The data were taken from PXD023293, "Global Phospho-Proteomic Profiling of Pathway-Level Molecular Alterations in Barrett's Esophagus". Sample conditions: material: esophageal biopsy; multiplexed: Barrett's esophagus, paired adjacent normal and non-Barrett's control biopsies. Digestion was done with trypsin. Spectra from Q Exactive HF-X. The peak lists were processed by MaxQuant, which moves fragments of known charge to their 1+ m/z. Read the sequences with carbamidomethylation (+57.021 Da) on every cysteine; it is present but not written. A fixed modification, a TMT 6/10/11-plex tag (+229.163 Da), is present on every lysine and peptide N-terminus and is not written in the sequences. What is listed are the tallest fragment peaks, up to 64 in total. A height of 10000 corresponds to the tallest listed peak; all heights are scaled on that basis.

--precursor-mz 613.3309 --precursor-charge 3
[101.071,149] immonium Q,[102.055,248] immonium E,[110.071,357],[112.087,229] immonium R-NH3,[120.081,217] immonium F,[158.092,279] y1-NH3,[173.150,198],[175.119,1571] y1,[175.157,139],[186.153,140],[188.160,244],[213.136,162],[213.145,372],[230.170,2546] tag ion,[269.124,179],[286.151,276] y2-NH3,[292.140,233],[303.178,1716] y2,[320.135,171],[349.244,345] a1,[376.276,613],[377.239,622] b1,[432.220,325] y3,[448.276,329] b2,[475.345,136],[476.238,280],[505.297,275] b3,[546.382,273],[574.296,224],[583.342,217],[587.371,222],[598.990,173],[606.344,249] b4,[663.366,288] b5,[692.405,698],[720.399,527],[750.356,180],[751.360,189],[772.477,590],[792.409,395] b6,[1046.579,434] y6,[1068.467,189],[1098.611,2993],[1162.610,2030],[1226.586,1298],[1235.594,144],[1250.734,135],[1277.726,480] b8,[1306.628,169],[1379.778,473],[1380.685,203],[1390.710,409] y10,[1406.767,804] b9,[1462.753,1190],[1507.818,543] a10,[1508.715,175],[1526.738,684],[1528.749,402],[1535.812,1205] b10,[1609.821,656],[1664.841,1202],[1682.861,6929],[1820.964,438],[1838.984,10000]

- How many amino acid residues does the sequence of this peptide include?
  12 amino acid residues.

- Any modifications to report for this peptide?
  No, there is none to report.

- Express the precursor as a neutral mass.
  Applying (m/z − 1.00728) × 3 yields 1836.971 Da.

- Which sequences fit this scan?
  {"FAGTGEQKEEQR": "99%"}

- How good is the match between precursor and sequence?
  The error is -1.5 ppm, given a calculated m/z of 613.3318.

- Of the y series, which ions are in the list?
  y1, y2, y3, y6 and y10.

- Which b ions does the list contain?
  b1, b2, b3, b4, b5, b6, b8, b9 and b10.

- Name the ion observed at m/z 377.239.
  For m/z 377.239, the assignment is b1: the first residue (F), charge 1+.